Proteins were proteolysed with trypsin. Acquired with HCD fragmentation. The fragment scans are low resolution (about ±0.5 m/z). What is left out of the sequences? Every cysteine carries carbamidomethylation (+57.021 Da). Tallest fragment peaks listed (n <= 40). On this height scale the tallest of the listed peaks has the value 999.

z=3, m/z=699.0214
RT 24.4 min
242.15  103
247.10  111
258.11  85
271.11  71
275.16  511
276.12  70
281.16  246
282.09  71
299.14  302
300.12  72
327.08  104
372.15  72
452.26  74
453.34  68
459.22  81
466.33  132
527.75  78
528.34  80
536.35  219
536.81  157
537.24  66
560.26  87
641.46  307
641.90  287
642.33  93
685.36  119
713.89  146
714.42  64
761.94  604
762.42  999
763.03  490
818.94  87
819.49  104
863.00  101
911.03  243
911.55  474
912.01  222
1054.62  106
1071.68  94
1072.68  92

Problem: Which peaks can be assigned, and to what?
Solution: y4 at 466.33, y10 at 1071.68, y10^2 at 536.35, y12^2 at 641.46, y13^2 at 685.36, y14^2 at 713.89, y15^2 at 762.42, y16^2 at 818.94, y18^2 at 911.03, b2 at 275.16, b3 at 372.15, b4 at 459.22, y10-NH3 at 1054.62, b2-NH3 at 258.11, a2 at 247.10

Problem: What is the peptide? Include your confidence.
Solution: NCPSNPGSPLPPASPRPPPR
Conf.: 99%